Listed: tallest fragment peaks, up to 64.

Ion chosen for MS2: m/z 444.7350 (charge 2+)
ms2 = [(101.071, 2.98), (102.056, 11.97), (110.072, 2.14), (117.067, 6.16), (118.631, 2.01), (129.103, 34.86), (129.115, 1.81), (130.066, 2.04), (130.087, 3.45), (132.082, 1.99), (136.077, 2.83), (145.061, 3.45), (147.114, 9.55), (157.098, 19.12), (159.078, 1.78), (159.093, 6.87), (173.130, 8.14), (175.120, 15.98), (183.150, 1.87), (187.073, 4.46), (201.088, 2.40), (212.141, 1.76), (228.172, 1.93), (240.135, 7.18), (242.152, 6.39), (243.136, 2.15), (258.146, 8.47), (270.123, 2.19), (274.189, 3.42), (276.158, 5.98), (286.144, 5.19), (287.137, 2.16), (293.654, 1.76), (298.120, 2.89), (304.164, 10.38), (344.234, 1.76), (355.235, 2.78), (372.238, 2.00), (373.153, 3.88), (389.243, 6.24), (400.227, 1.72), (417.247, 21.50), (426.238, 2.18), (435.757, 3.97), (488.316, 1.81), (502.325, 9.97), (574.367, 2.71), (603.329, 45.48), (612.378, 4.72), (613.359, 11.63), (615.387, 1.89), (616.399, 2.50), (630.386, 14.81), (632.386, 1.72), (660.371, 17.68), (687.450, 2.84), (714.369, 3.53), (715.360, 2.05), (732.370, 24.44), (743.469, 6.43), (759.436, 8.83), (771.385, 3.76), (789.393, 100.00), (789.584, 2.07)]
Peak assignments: {"imm. E": 102.056, "a2": 129.103, "imm. R": 129.115, "b2": 157.098, "int(GE-CO)": 159.078, "imm. W": 159.093, "y1": 175.120, "int(GE)": 187.073, "int(IE)": 243.136, "a3": 258.146, "b3": 286.144, "y2-NH3": 287.137, "y4-NH3^2": 293.654, "y2": 304.164, "int(GEW)": 373.153, "y3-NH3": 400.227, "y3": 417.247, "y4": 603.329, "y5-H2O": 714.369, "y5": 732.370, "y6-H2O": 771.385, "y6": 789.393}
Rank 1: VGEWIER 99%
Modified residues: none | Precursor mass error: +6.0 ppm | Matched intensity: 63% | Cleavages seen: 6 of 6 | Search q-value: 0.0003 | Neutral mass: 887.455 Da | Residues whose order the peaks leave open: none
Likely co-fragmented peptide: GSIQLLEK/2 at m/z 444.27, with b2 145.061, y1 147.114, y2 276.158, y3 389.243, y4 502.325, b6 612.378, y5 630.386, y6 743.469

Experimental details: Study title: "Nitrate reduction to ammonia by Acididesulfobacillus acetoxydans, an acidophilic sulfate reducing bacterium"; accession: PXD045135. The sample material stems from Acididesulfobacillus acetoxydans. Recorded for this sample: strain: DSM 29876; material: cells; medium: anoxic basal medium with glycerol and yeast extract; time: mid-exponential phase; treatment: sulfate as electron acceptor (20 mM sulfate). The proteins underwent trypsin digestion. MS/MS on Orbitrap Exploris 480, fragmentation by HCD.